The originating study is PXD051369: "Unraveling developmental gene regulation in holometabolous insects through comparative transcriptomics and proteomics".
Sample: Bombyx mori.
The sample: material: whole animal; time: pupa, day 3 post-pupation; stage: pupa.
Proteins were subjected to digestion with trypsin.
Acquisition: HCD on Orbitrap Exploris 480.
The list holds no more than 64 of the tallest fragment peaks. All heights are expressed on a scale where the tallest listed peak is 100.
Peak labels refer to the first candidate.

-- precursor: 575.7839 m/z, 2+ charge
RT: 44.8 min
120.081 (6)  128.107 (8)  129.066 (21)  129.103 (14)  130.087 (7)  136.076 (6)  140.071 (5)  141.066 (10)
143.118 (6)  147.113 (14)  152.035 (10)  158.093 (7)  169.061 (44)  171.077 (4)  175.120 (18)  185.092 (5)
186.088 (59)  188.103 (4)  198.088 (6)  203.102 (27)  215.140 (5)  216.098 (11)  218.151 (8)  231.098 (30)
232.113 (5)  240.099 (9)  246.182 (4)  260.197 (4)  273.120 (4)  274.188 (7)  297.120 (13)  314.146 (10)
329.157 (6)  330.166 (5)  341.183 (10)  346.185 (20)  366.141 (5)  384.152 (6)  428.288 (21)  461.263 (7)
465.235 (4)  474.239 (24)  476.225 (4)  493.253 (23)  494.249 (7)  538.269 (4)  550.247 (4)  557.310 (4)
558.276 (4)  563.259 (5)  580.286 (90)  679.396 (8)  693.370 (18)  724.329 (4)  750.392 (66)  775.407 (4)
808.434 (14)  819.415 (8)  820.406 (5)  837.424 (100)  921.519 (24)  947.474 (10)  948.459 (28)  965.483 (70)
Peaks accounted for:
mz,ion
120.081,Imm-F
158.093,a2
169.061,b2-NH3
175.120,y1
186.088,b2
188.103,int QS-CO
198.088,int QS-H2O
216.098,int QS
273.120,int QSG
297.120,b3-NH3
314.146,b3
329.157,y3-NH3
346.185,y3
384.152,b4-NH3
474.239,y9-H2O^2+
476.225,y4-NH3
493.253,y4
538.269,y10-H2O^2+
563.259,y5-NH3
580.286,y5
693.370,y6
750.392,y7
819.415,y8-H2O
837.424,y8
947.474,y9-H2O
948.459,y9-NH3
965.483,y9
Match: GQQSGISFGNR (0.99)
Modified residues: none | Share of listed intensity explained: 66% | Cleavages seen: 8 of 10 | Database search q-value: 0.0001 | Taxon: Bombyx mori | Measured neutral mass: 1149.553 Da